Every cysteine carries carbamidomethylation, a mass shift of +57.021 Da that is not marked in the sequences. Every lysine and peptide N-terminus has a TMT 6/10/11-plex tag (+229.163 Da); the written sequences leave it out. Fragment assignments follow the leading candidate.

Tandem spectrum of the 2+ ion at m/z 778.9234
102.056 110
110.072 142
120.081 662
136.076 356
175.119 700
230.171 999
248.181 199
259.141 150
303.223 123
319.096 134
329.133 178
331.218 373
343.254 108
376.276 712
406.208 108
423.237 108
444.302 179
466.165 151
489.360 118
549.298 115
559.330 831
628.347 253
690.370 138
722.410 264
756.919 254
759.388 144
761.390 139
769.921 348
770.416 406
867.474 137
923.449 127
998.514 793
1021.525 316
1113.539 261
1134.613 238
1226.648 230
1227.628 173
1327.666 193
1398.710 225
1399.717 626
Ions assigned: 175.119 y1, 423.237 y3, 867.474 y7, 998.514 y8, 1113.539 y9, 331.218 b1, 444.302 b2, 559.330 b3, 690.370 b4, 1021.525 b7, 1134.613 b8, 259.141 y2-NH3, 406.208 y3-NH3, 759.388 b5-H2O, 303.223 a1, 769.921 prec-H2O 2+, 770.416 prec-NH3 2+, 120.081 imm(F), 230.171 whole tag
Potential peptides:
#1 TIDMSPFLFTR	99%
Molecular formula: C69[13C]4H114N15[15N]O19S | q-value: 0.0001 | Residues the ladder does not order: S5-F7, F9-T10

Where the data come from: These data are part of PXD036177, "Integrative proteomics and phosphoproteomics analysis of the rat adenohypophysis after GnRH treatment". Origin (species): Rattus norvegicus. Sample details: material: adenohypophysis; multiplexed conditions: negative control and GnRH (gonadorelin) treated. Proteins were subjected to digestion with trypsin. Tandem mass spectra were obtained on Q Exactive HF by means of HCD fragmentation.